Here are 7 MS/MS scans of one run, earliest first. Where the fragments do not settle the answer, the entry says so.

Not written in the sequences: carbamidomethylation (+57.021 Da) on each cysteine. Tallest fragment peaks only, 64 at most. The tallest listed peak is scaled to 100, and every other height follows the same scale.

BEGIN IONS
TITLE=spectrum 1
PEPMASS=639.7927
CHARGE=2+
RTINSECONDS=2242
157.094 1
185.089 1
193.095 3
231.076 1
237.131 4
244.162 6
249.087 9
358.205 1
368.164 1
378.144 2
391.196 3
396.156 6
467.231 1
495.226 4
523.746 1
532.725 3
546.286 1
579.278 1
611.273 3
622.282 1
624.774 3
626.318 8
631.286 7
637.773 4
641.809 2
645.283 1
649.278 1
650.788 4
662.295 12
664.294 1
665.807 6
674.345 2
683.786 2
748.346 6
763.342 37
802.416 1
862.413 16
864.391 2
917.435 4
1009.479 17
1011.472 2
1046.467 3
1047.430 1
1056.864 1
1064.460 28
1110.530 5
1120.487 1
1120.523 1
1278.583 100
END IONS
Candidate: TLSNDEDISER [90%]
Taxon: Cuniculiplasma divulgatum; Precursor neutral mass: 1277.571 Da
Peaks accounted for: 391.196 = y(3) | 748.346 = y(6) | 1064.460 = y(9) | 532.725 = y(9)^2 | 1047.430 = y(9)-NH3 | 631.286 = p-NH3^2 | 1278.583 = p

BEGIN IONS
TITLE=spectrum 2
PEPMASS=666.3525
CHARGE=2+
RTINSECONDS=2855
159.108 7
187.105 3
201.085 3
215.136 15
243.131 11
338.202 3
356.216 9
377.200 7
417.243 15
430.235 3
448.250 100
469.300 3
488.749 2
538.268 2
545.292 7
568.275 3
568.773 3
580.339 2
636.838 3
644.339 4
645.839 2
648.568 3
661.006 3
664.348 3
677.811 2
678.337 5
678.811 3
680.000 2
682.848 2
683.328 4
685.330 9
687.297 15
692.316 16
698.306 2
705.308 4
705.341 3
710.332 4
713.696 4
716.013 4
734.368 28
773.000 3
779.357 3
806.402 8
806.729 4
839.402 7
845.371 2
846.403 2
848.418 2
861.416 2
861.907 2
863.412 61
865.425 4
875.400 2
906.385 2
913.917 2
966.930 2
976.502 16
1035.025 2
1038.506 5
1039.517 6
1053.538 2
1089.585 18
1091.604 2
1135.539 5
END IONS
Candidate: EILIEGNSVTEK [90%]
Taxon: Cuniculiplasma divulgatum; Precursor neutral mass: 1330.690 Da
Peaks accounted for: 377.200 = y(3) | 734.368 = y(7) | 863.412 = y(8) | 976.502 = y(9) | 488.749 = y(9)^2 | 1089.585 = y(10) | 545.292 = y(10)^2 | 243.131 = b(2) | 356.216 = b(3) | 469.300 = b(4) | 338.202 = b(3)-H2O | 580.339 = b(5)-H2O | 839.402 = b(8)-NH3 | 1039.517 = b(10)-NH3 | 215.136 = a(2) | 187.105 = SV internal

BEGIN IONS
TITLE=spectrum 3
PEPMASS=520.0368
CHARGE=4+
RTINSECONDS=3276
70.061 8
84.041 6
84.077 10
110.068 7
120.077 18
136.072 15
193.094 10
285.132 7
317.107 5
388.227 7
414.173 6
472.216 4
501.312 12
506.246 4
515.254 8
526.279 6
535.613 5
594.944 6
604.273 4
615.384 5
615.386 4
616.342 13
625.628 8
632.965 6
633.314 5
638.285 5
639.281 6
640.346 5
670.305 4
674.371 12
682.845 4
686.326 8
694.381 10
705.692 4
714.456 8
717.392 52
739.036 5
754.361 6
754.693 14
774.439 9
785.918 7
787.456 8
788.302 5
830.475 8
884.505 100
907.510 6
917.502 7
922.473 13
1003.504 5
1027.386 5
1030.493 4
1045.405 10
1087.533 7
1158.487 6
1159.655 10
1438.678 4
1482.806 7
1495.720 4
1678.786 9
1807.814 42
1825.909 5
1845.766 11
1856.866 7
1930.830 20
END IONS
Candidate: IAEHVVKEEGGDVVEVLVR [60%]; or something else [40%]
Precursor neutral mass: 2076.118 Da
Peaks accounted for: 615.384 = y(5) | 714.456 = y(6)

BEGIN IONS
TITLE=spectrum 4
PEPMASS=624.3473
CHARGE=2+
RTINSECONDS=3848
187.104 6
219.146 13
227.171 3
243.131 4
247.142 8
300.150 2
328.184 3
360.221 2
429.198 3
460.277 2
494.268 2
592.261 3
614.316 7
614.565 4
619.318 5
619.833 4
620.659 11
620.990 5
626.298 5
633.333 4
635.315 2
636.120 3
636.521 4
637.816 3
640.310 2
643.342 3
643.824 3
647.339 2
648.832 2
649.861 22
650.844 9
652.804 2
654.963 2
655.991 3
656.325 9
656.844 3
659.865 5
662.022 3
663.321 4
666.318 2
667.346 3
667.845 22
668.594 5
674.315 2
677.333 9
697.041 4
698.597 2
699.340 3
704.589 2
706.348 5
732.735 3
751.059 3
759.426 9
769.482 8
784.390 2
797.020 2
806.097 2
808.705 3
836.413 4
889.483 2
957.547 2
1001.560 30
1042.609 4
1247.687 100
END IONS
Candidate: FVLEVAEEIAK [90%]
Taxon: Cuniculiplasma divulgatum; Precursor neutral mass: 1246.680 Da
Peaks accounted for: 460.277 = y(4) | 759.426 = y(7) | 1001.560 = y(9) | 247.142 = b(2) | 360.221 = b(3) | 643.342 = y(6)-NH3 | 219.146 = a(2) | 1247.687 = p

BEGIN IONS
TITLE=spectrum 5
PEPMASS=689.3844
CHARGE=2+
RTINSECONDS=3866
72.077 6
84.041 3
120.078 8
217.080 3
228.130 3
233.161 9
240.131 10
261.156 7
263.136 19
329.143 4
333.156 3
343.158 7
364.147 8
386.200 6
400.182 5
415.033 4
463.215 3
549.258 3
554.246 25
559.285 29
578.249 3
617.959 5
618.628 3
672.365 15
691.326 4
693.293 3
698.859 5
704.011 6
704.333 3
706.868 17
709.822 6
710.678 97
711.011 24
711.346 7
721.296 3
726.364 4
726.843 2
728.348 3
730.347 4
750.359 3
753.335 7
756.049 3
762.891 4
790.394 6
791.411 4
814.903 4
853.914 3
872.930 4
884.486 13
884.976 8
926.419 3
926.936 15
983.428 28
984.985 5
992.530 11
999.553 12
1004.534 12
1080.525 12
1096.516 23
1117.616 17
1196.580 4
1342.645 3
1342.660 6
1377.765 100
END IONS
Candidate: LFLDTANLTEIK [60%]; or something else [40%]
Precursor neutral mass: 1376.754 Da
Peaks accounted for: 1004.534 = y(9) | 1117.616 = y(10) | 261.156 = b(2) | 233.161 = a(2) | 1377.765 = p

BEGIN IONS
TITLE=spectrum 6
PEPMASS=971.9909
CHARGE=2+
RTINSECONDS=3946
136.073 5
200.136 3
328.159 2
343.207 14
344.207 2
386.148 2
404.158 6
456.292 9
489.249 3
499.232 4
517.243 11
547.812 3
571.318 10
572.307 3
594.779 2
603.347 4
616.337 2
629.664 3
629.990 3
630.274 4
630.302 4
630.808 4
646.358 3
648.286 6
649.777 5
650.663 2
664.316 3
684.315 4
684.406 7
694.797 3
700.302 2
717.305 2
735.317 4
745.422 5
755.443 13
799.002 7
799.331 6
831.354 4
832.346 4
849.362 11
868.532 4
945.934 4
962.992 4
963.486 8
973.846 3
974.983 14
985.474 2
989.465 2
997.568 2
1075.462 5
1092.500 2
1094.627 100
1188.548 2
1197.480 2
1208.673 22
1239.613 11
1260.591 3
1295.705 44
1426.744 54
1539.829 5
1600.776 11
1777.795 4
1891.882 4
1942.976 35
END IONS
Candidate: GGTGMIMSNPELAIDLPAR [99%]
Taxon: Cuniculiplasma divulgatum; Precursor neutral mass: 1941.967 Da
Peaks accounted for: 343.207 = y(3) | 456.292 = y(4) | 571.318 = y(5) | 684.406 = y(6) | 755.443 = y(7) | 868.532 = y(8) | 997.568 = y(9) | 1094.627 = y(10) | 547.812 = y(10)^2 | 1208.673 = y(11) | 1295.705 = y(12) | 1426.744 = y(13) | 1539.829 = y(14) | 404.158 = b(5) | 517.243 = b(6) | 648.286 = b(7) | 735.317 = b(8) | 849.362 = b(9) | 1075.462 = b(11) | 1188.548 = b(12) | 1600.776 = b(16) | 386.148 = b(5)-H2O | 499.232 = b(6)-H2O | 630.274 = b(7)-H2O | 717.305 = b(8)-H2O | 831.354 = b(9)-H2O | 832.346 = b(9)-NH3 | 489.249 = a(6) | 962.992 = p-H2O^2 | 963.486 = p-NH3^2 | 1942.976 = p

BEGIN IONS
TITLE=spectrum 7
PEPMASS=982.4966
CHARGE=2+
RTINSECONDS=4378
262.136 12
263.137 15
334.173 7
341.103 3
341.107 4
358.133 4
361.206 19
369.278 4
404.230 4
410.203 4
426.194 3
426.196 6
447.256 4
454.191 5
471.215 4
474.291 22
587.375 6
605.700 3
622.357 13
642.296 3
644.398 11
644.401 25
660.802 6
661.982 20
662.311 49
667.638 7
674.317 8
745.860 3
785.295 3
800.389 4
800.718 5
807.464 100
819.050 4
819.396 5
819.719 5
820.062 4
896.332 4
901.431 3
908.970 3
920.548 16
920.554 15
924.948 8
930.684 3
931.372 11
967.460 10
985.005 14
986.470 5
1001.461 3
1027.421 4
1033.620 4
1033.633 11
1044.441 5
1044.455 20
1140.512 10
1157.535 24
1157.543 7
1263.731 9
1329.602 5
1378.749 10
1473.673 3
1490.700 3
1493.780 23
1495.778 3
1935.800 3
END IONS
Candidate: QGGDIDDTELIYGIIVDK [99%]
Precursor neutral mass: 1962.979 Da
Peaks accounted for: 262.136 = y(2) | 361.206 = y(3) | 474.291 = y(4) | 587.375 = y(5) | 644.398 = y(6) | 807.464 = y(7) | 920.548 = y(8) | 1033.633 = y(9) | 1263.731 = y(11) | 1378.749 = y(12) | 1493.780 = y(13) | 358.133 = b(4) | 471.215 = b(5) | 931.372 = b(9) | 1044.441 = b(10) | 1157.535 = b(11) | 1490.700 = b(14) | 341.107 = b(4)-NH3 | 454.191 = b(5)-NH3 | 785.295 = b(8)-NH3 | 1027.421 = b(10)-NH3 | 1140.512 = b(11)-NH3 | 1473.673 = b(14)-NH3 | 447.256 = LIYG internal

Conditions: The sample material stems from Cuniculiplasma divulgatum. The study asks how the acidophilic archaeon Cuniculiplasma divulgatum responds to a short cold shock. Triplicate exponential cultures grown at 37 °C were split; one half was placed at 0 °C for 3 h while the other half stayed at 37 °C, and intracellular proteomes were compared by label-free quantification. Sample conditions: strain: S5 (JCM 30642T); material: cells; medium: modified DSMZ medium 88. The digest was prepared with trypsin.